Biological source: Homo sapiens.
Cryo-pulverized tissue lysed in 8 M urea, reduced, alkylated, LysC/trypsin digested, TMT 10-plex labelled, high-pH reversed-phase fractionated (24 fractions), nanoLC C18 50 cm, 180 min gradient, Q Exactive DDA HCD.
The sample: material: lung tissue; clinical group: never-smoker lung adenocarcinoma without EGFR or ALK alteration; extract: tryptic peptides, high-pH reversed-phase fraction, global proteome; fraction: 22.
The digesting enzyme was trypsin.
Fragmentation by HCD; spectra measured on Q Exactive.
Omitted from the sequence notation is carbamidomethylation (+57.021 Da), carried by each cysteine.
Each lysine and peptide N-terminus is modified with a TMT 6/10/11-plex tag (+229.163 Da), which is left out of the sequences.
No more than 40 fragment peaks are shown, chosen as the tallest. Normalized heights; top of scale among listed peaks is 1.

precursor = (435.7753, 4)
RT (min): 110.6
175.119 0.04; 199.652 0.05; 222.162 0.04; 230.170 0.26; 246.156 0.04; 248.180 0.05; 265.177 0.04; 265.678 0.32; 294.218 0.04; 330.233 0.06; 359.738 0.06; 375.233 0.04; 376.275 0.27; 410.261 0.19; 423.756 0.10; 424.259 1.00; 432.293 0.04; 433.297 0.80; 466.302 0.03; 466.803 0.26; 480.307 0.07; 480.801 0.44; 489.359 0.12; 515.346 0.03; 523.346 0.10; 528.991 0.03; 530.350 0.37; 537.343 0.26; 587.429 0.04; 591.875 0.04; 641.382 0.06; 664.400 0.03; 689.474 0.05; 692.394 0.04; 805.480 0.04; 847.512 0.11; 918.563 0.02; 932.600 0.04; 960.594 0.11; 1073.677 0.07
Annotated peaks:
mz,ion
376.275,y(1) +K
433.297,y(2) +G
530.350,y(3) +P
265.678,y(3)(2+)
587.429,b(1) +K
294.218,b(1)(2+)
359.738,b(2)(2+) +M
847.512,b(3) +E
424.259,b(3)(2+)
960.594,b(4) +I
480.801,b(4)(2+)
1073.677,b(5) +L
537.343,b(5)(2+)
932.600,a(4)
230.170,tag ion
Suggested sequence: KMEILHPGK
Assignment confidence: 0.99
Chemical formula: C71[13C]12H141N16[15N]3O18S
Precursor mass error: -0.9 ppm
Bond coverage: 8 of 8
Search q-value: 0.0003
Protein: Complement component C6 (C6, P13671)
Taxon: Homo sapiens